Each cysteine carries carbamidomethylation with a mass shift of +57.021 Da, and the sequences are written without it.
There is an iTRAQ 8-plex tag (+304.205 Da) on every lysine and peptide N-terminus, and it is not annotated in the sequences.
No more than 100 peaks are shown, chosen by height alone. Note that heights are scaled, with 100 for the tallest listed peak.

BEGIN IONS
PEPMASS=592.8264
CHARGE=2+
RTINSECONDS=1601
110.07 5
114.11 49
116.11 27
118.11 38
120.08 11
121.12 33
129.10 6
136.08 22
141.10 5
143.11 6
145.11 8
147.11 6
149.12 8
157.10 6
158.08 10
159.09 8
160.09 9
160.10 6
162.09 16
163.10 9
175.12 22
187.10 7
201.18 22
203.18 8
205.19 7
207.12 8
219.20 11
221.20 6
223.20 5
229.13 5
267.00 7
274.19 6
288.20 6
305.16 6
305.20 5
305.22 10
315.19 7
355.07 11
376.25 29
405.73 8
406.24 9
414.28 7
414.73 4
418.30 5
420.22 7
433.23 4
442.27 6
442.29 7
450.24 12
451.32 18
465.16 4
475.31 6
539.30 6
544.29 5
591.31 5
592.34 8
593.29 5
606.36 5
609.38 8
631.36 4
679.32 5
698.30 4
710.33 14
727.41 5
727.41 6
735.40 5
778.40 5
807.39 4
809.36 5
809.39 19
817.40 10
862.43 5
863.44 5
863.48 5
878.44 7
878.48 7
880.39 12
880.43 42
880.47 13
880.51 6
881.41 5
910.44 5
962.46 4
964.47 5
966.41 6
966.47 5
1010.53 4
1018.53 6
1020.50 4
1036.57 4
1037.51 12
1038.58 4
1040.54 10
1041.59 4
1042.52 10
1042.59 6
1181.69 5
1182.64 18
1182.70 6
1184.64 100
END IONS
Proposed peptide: AVMEQFR 90%
Mods: only the fixed ones
Elemental formula: C45[13C]7H85N14[15N]O14S
Theoretical neutral mass: 1183.6326 Da
Mass error: +4.7 ppm
Bonds covered: 6 of 6
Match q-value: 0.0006
Protein's organism: Felis catus
Residues whose order the peaks leave open: none
Peak annotations:
114.11,reporter ion
116.11,reporter ion
118.11,reporter ion
175.12,y1
305.16,y2-NH3
376.25,b1
450.24,y3
475.31,b2
606.36,b3
710.33,y5
735.40,b4
809.39,y6
863.44,b5
1010.53,b6
1184.64,parent

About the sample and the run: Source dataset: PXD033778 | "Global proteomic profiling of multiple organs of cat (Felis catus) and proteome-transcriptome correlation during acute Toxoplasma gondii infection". Sample organism: Felis catus. Sample conditions: time: 7 days post-infection. The sample was digested using trypsin. The experiment used TripleTOF 5600 as its mass spectrometer.